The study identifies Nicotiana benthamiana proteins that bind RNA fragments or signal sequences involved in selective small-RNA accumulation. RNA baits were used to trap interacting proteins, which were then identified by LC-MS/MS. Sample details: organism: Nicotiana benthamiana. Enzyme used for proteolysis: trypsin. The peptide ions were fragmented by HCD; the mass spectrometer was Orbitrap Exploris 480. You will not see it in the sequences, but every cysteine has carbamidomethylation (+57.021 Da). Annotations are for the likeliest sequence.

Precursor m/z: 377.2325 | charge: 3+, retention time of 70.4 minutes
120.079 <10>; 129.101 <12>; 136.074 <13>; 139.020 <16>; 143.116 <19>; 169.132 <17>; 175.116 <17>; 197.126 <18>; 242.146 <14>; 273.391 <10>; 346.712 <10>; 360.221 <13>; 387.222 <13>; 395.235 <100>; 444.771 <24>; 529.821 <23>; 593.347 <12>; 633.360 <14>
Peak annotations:
mz,ion
175.116,y1
593.347,y4
346.712,y5(2+)
395.235,y6(2+)
444.771,y7(2+)
529.821,y9(2+)
242.146,b3
169.132,int. VP-28
197.126,int. VP
136.074,imm(Y)
Interpretation: AGIVPVVYRR
Posterior probability: 99%
Next best: nothing close
PTMs: none
Formula: C52H88N16O12
Calculated monoisotopic mass: 1128.6768 Da
Precursor mass error: -1.0 ppm
Stretches of unproven order: G2-I3, V7-R9